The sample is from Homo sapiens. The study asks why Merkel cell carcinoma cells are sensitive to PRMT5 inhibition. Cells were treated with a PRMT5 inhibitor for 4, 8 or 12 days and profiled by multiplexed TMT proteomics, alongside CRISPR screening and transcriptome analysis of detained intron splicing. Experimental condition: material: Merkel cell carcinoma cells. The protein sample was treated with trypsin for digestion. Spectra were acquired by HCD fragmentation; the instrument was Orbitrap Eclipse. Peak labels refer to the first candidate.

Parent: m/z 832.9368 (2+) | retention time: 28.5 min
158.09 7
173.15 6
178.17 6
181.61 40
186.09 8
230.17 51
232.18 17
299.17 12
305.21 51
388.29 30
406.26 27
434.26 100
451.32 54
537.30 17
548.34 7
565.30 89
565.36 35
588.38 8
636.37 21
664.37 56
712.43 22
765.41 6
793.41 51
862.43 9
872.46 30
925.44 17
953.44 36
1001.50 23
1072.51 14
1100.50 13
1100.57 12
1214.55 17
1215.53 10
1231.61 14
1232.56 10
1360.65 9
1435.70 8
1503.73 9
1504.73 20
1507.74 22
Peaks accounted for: 305.21 whole tag, 406.26 a_1, 434.26 b_1, 451.32 y_1, 537.30 a_2, 548.34 y_2-17, 565.30 b_2, 565.36 y_2, 636.37 a_3, 664.37 b_3, 712.43 y_3, 765.41 a_4, 793.41 b_4, 872.46 y_4, 925.44 a_5, 953.44 b_5, 1001.50 y_5, 1072.51 a_6, 1100.50 b_6, 1100.57 y_6, 1214.55 b_7, 1231.61 y_7
Candidates, best first: {"[TMTpro]-EMVEC[Carbamidomethyl]FNK[TMTpro]": "very high, 99%"}
Mods: a TMTpro tag on the N-terminus, carbamidomethylation on C5 and a TMTpro tag on K8; Theoretical neutral mass: 1663.8559 Da; Precursor error: +1.9 ppm; Backbone bonds with an ion: 7 of 7; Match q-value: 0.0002; Source protein: Delta(3,5)-Delta(2,4)-dienoyl-CoA isomerase, mitochondrial (ECH1, Q13011); Neutral mass: 1663.859 Da